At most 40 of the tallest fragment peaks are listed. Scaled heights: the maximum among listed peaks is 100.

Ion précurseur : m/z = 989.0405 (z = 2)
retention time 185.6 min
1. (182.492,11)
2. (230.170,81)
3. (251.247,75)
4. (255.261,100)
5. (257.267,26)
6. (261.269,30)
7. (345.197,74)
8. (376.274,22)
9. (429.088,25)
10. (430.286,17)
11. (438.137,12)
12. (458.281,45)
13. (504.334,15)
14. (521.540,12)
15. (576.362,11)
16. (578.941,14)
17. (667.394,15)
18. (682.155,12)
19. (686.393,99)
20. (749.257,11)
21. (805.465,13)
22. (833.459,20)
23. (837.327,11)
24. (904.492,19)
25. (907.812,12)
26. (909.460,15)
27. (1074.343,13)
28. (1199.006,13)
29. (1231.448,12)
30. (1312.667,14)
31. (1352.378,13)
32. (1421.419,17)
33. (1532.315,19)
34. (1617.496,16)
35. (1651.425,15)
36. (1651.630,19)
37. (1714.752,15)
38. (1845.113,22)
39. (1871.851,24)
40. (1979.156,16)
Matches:
- (+229.16)-DLLDFAASTFYQK(+229.16) | 0.99
Elemental formula: C87[13C]8H143N17[15N]2O26
Theoretical neutral mass: 1976.0661 Da
Order not fixed by the main ion series: L3-D4, A7-F10
Peak labels: 230.17 whole tag; 345.20 b1; 376.27 y1; 430.29 a2; 458.28 b2; 504.33 y2; 667.39 y3; 686.39 b4; 805.47 a5; 833.46 b5; 904.49 b6

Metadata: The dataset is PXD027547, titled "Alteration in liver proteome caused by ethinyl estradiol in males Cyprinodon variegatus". The sample under study is from Cyprinodon variegatus. The sample: run type: fraction series; material: liver; sex: male; TMT mix: 5 ethinyl estradiol 100 ng/L pools and 5 solvent control (DMSO) pools; time: 7 days exposure. Digested with trypsin. The spectra were recorded on LTQ Orbitrap Elite.